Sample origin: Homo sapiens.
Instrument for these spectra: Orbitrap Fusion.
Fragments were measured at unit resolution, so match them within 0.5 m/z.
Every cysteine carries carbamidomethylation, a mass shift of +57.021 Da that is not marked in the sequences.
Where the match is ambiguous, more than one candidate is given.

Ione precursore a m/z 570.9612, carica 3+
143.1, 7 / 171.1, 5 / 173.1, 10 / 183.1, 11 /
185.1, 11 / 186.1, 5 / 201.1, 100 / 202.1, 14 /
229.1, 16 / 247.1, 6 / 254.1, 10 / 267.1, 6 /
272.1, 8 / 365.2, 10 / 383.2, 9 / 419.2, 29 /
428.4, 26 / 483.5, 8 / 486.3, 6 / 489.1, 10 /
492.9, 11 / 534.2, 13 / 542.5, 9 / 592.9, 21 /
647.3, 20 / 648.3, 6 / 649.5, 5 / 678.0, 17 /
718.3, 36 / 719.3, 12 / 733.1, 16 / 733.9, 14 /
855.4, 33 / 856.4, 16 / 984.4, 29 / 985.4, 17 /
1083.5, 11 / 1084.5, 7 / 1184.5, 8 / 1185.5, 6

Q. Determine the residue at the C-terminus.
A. R, arginine.

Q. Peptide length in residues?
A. A total of 15 residues.

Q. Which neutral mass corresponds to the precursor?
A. Using (m/z − 1.00728) × 3, the mass is 1709.862 Da.

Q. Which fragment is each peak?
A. y1 (185.1), a2 (201.1), b2 (229.1), y3 (419.2), y7++ (428.4), y8++ (492.9), y4 (534.2), y9++ (542.5), y10++ (592.9), y5 (647.3), y5 iso1 (648.3), y12++ (678.0), y6 (718.3), y6 iso1 (719.3), y7 (855.4), y8 (984.4), y8 iso1 (985.4), y9 (1083.5), y9 iso1 (1084.5), y10 (1184.5), y10 iso1 (1185.5)

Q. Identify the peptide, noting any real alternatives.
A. DLQGLTVEHAIDSFR(+10.01) (confident)

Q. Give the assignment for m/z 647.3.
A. Peak at m/z 647.3, assigned y5: the last 5 residues (IDSFR), charge 1+.